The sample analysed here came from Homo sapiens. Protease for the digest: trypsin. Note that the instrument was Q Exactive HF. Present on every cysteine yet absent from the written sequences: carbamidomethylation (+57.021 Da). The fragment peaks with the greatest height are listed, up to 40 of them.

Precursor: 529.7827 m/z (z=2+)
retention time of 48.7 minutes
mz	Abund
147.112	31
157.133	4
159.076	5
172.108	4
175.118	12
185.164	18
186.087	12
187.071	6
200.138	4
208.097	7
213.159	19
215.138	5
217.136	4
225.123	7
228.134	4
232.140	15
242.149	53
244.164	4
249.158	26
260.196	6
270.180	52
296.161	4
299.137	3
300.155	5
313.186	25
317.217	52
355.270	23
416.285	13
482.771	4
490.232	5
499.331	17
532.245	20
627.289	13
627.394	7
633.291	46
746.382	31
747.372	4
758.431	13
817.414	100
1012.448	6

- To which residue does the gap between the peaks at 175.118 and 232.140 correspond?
  The peaks are 57.022 apart, matching glycine (G) with residue mass 57.021.

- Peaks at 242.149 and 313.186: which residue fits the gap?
  Taking the difference yields 71.037, in agreement with alanine (A), residue mass 71.037.

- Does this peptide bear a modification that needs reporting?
  No modification to report.

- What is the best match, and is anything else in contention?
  {"LQALTGNEGR": 0.99}

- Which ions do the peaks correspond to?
  m/z 159.076: internal TG
m/z 175.118: y1
m/z 187.071: internal EG
m/z 215.138: internal LT
m/z 225.123: b2-NH3
m/z 232.140: y2
m/z 242.149: b2
m/z 296.161: b3-NH3
m/z 313.186: b3
m/z 532.245: y5
m/z 633.291: y6
m/z 746.382: y7
m/z 817.414: y8

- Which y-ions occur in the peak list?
  y1, y2, y5, y6, y7 and y8.

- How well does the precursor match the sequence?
  Against the calculated m/z of 529.7831, the error is -0.7 ppm.

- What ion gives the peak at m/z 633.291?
  The peak at m/z 633.291 belongs to y6, i.e. the last 6 residues (TGNEGR), charge 1+.